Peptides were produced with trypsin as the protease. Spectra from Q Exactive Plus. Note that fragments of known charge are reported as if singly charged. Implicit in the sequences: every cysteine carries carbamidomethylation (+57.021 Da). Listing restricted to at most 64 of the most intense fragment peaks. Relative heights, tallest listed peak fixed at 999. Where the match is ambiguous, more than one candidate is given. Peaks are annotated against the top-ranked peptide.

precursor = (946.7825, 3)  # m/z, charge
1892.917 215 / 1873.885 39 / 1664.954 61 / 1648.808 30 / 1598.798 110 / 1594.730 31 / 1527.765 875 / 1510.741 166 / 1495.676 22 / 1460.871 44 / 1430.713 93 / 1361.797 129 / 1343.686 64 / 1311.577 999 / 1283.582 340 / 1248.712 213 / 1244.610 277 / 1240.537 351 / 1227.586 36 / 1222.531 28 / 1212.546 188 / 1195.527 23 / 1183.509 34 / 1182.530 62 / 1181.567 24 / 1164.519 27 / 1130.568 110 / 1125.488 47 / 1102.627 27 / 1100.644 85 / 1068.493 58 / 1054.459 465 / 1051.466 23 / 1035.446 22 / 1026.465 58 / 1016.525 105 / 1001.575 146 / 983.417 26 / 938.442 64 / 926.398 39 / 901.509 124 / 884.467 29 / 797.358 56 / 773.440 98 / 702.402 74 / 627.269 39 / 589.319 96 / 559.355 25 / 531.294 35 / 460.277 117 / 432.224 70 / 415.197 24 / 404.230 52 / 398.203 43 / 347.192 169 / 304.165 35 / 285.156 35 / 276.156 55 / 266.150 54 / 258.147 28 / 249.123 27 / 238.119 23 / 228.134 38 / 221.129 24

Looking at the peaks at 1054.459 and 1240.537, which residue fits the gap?
Here the gap is 186.078, a match for tryptophan (W) with its residue mass of 186.079.

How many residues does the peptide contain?
The peptide is 26 residues long.

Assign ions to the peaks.
221.129 a2+; 249.123 b2+; 258.147 y2-H2O+; 276.156 y2+; 347.192 y3+; 398.203 PSVN internal; 460.277 y4+; 589.319 y5+; 702.402 y6+; 773.440 y7+; 797.358 b7+; 884.467 y8-NH3+; 926.398 b8+; 983.417 b9+; 1016.525 y9+; 1026.465 a10+; 1054.459 b10+; 1130.568 y10+; 1212.546 a11+; 1222.531 b11-H2O+; 1227.586 y11-NH3+; 1240.537 b11+; 1244.610 y11+; 1283.582 a12+; 1311.577 b12+; 1343.686 y12+; 1430.713 y13+; 1510.741 y14-NH3+; 1527.765 y14+; 1594.730 b15+; 1598.798 y15+

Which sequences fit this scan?
FTYGRGDEGAWAPSVNNDQALEIAEK (0.99)

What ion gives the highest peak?
The peak at m/z 1311.577 comes from b12+, that is, the first 12 residues (FTYGRGDEGAWA), charge 1+.